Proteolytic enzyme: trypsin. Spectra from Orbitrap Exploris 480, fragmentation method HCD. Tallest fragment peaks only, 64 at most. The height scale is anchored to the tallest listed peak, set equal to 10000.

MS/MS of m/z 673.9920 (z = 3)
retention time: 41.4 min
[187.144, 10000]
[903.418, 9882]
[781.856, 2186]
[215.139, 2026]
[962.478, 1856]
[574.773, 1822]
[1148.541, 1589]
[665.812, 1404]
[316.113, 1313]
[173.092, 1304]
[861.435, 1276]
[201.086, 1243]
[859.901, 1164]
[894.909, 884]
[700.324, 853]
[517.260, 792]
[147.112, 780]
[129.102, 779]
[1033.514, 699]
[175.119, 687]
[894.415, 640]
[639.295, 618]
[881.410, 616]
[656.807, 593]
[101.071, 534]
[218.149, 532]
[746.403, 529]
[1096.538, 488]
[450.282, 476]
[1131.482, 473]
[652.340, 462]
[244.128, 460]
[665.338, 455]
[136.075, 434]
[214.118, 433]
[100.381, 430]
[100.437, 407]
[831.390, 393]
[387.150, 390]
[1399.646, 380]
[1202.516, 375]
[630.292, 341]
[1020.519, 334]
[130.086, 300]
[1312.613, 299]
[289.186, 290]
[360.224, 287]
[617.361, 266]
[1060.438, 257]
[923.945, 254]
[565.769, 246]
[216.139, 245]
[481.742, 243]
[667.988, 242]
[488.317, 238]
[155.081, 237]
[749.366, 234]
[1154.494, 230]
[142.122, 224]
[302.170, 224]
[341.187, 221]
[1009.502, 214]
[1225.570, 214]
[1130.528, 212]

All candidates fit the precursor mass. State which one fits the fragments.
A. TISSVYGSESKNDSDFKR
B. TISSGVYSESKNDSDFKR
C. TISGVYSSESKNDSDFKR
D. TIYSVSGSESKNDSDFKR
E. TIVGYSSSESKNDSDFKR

Choose C, TISGVYSSESKNDSDFKR.

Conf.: 99%
Ion assignments:
mz,ion
175.12,y1
450.28,y3
652.34,y5
881.41,y7
1009.50,y8
1096.54,y9
1225.57,y10
1312.61,y11
656.81,y11++
1399.65,y12
700.32,y12++
781.86,y13++
831.39,y14++
859.90,y15++
903.42,y16++
215.14,b2
302.17,b3
894.42,y16-H2O++
894.91,y16-NH3++
187.14,a2
667.99,p-H2O+++
244.13,SGV internal
136.08,imm Y
216.14,b2 isotope